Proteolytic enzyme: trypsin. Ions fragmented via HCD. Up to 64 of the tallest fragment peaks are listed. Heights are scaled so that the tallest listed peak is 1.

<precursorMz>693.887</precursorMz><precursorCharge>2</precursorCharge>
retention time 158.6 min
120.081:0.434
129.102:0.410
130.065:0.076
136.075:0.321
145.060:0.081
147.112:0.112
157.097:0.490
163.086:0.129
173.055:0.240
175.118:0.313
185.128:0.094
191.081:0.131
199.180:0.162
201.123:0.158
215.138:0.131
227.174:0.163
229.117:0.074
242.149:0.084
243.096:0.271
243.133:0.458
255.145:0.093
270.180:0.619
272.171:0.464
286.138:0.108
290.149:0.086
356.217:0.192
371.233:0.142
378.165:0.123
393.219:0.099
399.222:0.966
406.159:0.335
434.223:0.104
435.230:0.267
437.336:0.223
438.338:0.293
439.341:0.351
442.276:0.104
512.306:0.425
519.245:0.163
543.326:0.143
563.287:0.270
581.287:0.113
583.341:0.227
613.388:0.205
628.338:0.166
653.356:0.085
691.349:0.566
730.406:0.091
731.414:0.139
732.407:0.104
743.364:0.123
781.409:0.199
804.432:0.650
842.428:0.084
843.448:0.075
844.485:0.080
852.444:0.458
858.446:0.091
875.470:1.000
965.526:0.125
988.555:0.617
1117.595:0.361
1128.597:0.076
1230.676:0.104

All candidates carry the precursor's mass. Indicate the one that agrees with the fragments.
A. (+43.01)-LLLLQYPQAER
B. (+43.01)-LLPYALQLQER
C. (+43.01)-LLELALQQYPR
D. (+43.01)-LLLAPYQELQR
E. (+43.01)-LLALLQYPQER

Answer: C

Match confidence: 99%
Fragment assignments:
a(1): 129.102
Y immonium: 136.075
b(1): 157.097
y(1): 175.118
internal-LA: 185.128
internal-LE-CO: 215.138
internal-LQ: 242.149
internal-LE: 243.133
y(2)-NH3: 255.145
b(2): 270.180
y(2): 272.171
internal-LEL: 356.217
b(3): 399.222
y(3): 435.230
b(4): 512.306
y(4): 563.287
b(5): 583.341
y(5): 691.349
y(6): 804.432
y(7)-NH3: 858.446
y(7): 875.470
y(8): 988.555
y(9): 1117.595
y(10): 1230.676